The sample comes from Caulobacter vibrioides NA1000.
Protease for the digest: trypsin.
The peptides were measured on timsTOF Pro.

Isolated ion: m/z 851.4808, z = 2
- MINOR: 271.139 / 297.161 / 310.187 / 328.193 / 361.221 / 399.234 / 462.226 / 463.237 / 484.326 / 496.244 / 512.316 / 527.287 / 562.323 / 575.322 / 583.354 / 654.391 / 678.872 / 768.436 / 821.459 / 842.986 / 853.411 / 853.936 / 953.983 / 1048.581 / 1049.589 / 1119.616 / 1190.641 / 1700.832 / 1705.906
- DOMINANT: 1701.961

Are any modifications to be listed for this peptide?
No modifications to list.

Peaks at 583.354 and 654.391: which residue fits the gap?
Difference 71.037, in line with alanine (A) (residue mass 71.037).

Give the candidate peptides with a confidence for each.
{"KAQALAAGGLFVLGTER": "firm, 99%"}

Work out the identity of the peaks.
462.226: y4
575.322: y5
821.459: y7
1048.581: y10
1119.616: y11
1190.641: y12
328.193: b3
399.234: b4
512.316: b5
583.354: b6
654.391: b7
768.436: b9
678.872: y14-H2O^2
310.187: b3-H2O
484.326: a5
842.986: precursor-NH3^2
1701.961: precursor
271.139: internal AQA
1049.589: y10 isotope

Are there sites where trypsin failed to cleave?
1 in total, after K1.